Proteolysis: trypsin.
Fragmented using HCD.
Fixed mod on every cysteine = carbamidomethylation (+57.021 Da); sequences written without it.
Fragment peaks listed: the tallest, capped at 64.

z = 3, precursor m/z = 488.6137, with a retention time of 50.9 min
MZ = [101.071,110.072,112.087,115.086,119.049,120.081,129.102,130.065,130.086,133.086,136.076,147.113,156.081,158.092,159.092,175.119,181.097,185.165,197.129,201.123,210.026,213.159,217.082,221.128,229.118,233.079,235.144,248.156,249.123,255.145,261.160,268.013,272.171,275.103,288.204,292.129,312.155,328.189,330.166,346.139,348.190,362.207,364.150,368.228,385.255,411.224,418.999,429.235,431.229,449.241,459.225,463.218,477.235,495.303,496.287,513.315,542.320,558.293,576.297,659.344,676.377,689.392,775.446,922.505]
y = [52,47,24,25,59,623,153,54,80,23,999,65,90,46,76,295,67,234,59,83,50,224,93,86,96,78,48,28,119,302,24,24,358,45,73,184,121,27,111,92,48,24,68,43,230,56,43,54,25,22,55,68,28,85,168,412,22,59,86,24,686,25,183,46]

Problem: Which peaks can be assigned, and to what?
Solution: 175.12 [y1 +R], 272.17 [y2 +P], 385.26 [y3 +I], 513.32 [y4 +Q], 676.38 [y5 +Y], 775.45 [y6 +V], 213.16 [b2 +IV], 542.32 [b5 +LDT], 689.39 [b6 +F], 158.09 [y1-NH3], 255.15 [y2-NH3], 368.23 [y3-NH3], 495.30 [y4-H2O], 496.29 [y4-NH3], 185.17 [a2], 201.12 [internal LD-CO], 217.08 [internal DT], 221.13 [internal TF-CO], 229.12 [internal LD], 249.12 [internal TF], 292.13 [internal YQ], 312.16 [internal LDT-H2O], 328.19 [internal VLD], 330.17 [internal LDT], 346.14 [internal DTF-H2O], 348.19 [internal TFV], 364.15 [internal DTF], 429.24 [internal VLDT], 463.22 [internal DTFV], 477.24 [internal LDTF], 101.07 [immonium Q], 112.09 [immonium R-NH3], 120.08 [immonium F], 136.08 [immonium Y]

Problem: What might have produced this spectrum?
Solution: IVLDTFVYQIPR
Conf.: 99%

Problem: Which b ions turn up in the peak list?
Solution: b2, b5 and b6.